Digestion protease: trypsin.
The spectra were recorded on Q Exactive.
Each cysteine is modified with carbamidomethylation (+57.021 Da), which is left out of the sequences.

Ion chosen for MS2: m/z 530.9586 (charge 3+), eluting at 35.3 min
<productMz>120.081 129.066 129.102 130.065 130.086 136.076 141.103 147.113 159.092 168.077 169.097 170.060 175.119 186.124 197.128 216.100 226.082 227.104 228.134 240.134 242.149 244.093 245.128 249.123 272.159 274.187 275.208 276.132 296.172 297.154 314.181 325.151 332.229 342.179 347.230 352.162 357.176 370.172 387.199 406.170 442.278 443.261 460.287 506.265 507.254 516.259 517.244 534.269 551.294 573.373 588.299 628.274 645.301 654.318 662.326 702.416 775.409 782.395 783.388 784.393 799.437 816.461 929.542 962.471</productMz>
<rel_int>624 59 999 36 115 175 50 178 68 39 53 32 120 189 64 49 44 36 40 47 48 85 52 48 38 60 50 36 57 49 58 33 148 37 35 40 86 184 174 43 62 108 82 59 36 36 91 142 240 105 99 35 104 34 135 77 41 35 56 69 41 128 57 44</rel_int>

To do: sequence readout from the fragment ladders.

A precursor at m/z 530.9586 with charge 3+ means a neutral mass of 1589.854 Da.

y series, read from the C-terminus, beginning at water plus a proton (19.018):
y1 147.113: +128.095 = K
y2 275.208: +128.095 = K
y3 332.229: +57.021 = G
y4 460.287: +128.058 = Q
y5 573.373: +113.086 = L/I
y6 702.416: +129.043 = E
y7 816.461: +114.045 = N
y8 929.542: +113.081 = L/I
From the end of the y ladder to the whole peptide (MH+): 661.32 = residues not identified by this step

Starting from a proton (1.007), the b series reads from the N-terminus:
b2 186.124: +185.117 = maybe G + K; order not shown
b4 387.199: +201.075 = maybe N + S; order not shown
b5 534.269: +147.070 = F
b6 662.326: +128.057 = Q
b7 775.409: +113.083 = L/I

Result: <gap 185.117><gap 201.075>FQLNELQGKK, incomplete where a mass is shown. Leu and Ile weigh the same, so both are written L.

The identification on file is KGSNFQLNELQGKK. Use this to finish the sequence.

185.117 Da is KG, whose residues add up to 185.116.
201.075 Da is SN, whose residues add up to 201.075.
Peptide mass: 1589.853 Da (calculated).

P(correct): 0.99
Labelled peaks: 120.081 -> Imm-F, 129.102 -> y(1)-H2O, 130.086 -> y(1)-NH3, 147.113 -> y(1), 169.097 -> b(2)-NH3, 186.124 -> b(2), 216.100 -> int NE-CO, 226.082 -> int NE-H2O, 228.134 -> int LN, 242.149 -> int QL, 244.093 -> int NE, 275.208 -> y(2), 276.132 -> int FQ, 314.181 -> int QGK, 332.229 -> y(3), 357.176 -> int LNE, 370.172 -> b(4)-NH3, 387.199 -> b(4), 406.170 -> int GSNF, 442.278 -> y(4)-H2O, 443.261 -> y(4)-NH3, 460.287 -> y(4), 516.259 -> b(5)-H2O, 517.244 -> b(5)-NH3, 534.269 -> b(5), 573.373 -> y(5), 645.301 -> b(6)-NH3, 662.326 -> b(6), 702.416 -> y(6), 775.409 -> b(7), 799.437 -> y(7)-NH3, 816.461 -> y(7), 929.542 -> y(8)